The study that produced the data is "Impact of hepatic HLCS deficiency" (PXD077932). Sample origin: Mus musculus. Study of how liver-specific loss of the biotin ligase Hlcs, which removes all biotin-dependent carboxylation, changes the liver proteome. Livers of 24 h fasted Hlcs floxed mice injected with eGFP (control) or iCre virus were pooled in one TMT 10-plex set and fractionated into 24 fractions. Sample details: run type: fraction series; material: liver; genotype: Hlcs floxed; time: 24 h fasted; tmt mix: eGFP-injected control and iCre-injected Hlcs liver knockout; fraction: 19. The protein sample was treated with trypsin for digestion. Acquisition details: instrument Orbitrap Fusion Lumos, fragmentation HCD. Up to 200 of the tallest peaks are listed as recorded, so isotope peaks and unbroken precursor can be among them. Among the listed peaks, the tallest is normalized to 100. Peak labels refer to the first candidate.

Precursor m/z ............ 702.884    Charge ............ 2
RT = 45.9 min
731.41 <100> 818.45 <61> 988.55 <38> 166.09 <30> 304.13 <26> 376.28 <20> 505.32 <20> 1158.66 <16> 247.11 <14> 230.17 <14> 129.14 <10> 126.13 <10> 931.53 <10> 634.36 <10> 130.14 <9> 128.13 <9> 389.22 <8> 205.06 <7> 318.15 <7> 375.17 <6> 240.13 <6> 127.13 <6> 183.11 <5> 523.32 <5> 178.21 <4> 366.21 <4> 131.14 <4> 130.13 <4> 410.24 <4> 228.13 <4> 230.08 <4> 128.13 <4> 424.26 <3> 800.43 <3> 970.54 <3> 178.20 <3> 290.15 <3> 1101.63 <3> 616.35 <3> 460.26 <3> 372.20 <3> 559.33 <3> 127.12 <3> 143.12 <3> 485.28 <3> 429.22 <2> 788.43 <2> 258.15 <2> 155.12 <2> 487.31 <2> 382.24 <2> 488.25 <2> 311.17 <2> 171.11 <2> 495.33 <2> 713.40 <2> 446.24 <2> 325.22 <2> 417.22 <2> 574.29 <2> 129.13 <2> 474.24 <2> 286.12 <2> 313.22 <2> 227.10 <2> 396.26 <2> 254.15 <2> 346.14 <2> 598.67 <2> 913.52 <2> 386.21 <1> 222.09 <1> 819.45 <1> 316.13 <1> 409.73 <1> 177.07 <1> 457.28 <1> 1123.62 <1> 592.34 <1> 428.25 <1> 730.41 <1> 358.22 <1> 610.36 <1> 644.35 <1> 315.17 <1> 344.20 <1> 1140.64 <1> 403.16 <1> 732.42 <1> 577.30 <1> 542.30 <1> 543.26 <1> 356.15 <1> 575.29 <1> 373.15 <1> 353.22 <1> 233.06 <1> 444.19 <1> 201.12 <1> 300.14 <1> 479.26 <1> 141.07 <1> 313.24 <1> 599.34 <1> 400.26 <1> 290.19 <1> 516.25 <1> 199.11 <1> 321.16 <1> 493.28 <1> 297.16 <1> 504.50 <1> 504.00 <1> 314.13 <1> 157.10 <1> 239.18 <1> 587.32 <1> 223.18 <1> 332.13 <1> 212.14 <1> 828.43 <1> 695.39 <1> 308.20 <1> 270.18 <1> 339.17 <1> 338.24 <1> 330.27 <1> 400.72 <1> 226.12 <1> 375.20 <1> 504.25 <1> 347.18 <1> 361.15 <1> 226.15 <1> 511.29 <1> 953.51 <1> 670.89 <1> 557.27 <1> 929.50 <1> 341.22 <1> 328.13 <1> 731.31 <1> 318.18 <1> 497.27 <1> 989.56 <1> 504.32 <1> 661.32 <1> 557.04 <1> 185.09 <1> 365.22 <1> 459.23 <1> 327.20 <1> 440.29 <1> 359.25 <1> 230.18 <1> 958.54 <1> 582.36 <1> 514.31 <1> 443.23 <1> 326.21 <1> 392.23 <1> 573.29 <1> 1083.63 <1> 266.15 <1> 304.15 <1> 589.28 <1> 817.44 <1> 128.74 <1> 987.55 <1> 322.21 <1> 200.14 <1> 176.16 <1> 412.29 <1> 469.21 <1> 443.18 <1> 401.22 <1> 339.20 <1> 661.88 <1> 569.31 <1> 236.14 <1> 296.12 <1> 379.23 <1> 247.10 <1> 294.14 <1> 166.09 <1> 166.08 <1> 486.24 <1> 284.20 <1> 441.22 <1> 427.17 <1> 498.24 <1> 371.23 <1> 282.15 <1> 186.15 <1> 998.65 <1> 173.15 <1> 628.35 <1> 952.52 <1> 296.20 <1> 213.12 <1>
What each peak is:
376.28 y1
505.32 y2
634.36 y3
731.41 y4
818.45 y5
409.73 y5(2+)
931.53 y6
988.55 y7
1101.63 y8
1158.66 y9
247.11 b2
304.13 b3
417.22 b4
474.24 b5
587.32 b6
359.25 y1-NH3
487.31 y2-H2O
616.35 y3-H2O
713.40 y4-H2O
800.43 y5-H2O
400.72 y5-H2O(2+)
913.52 y6-H2O
970.54 y7-H2O
1083.63 y8-H2O
1140.64 y9-H2O
644.35 y10-H2O(2+)
183.11 b2-CH4SO
240.13 b3-CH4SO
286.12 b3-H2O
353.22 b4-CH4SO
410.24 b5-CH4SO
523.32 b6-CH4SO
569.31 b6-H2O
610.36 b7-CH4SO
389.22 a4
446.24 a5
559.33 a6
670.89 precursor-CH4SO(2+)
143.12 int(GL-CO)
157.10 int(SP-CO)
171.11 int(GL)
177.07 int(M(ox)G-CO)
185.09 int(SP)
199.11 int(PE-CO)
201.12 int(LS)
205.06 int(M(ox)G)
227.10 int(PE)
228.13 int(GLG)
258.15 int(GLS)
284.20 int(LGL)
296.12 int(SPE-H2O)
314.13 int(SPE)
318.15 int(M(ox)GL)
341.22 int(GLGL)
356.15 int(PEE)
371.23 int(LGLS)
375.17 int(M(ox)GLG)
443.18 int(SPEE)
230.17 cleaved tag
126.13 reporter
127.12 reporter
127.13 reporter
128.13 reporter
128.13 reporter
129.13 reporter
129.14 reporter
130.13 reporter
130.14 reporter
131.14 reporter
401.22 y5-H2O(2+) iso1
732.42 y4 iso1
819.45 y5 iso1
989.56 y7 iso1
Rank 1: VM(ox)GLGLSPEEK(tmt)
Confidence: near certain
Other possibilities: none found
Mods: oxidation on M2 and a TMT 6/10/11-plex tag on K11
Formula: C58[13C]4H106N13[15N]O20S
Monoisotopic mass: 1403.7533 Da
Matched intensity: 75%
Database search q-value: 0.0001
From protein: Apoptosis-inducing factor 1, mitochondrial (Aifm1, Q9Z0X1)